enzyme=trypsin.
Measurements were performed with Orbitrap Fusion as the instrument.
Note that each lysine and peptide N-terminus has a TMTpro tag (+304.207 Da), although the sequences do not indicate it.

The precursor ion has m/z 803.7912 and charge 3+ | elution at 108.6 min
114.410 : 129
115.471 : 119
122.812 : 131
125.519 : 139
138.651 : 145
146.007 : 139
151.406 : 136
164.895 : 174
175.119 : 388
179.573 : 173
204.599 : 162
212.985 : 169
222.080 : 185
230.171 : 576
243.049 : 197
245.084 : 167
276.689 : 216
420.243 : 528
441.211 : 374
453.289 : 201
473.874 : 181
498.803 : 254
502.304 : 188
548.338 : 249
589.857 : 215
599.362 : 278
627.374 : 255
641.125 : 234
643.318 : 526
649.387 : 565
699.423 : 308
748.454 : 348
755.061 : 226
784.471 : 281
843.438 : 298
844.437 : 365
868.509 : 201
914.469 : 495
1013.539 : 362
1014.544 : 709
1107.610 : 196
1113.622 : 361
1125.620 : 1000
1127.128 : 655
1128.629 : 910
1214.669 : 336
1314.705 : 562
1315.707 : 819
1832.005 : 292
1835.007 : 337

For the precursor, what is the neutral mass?
Computed: 2408.352 Da. Method: (m/z − 1.00728) × 3.

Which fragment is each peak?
{"175.119": "y(1)", "643.318": "y(6)", "843.438": "y(8)", "914.469": "y(9)", "1013.539": "y(10)", "1314.705": "y(13)", "420.243": "b(1)", "498.803": "b(4)++", "548.338": "b(5)++", "649.387": "b(7)++", "748.454": "b(9)++", "441.211": "y(4)-NH3", "589.857": "b(6)-H2O++", "1315.707": "y(13) isotope"}

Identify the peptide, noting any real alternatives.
{"DSGKVTTVVATVGQGPER": "almost certain, 99%"}

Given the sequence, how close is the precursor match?
Referenced to the computed m/z of 803.7913, the error is -0.1 ppm.

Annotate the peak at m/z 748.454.
The signal at m/z 748.454 corresponds to b(9)++, namely the first 9 residues (DSGKVTTVV), charge 2+.

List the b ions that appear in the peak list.
b1, b4, b5, b7 and b9.

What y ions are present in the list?
y1, y6, y8, y9, y10 and y13.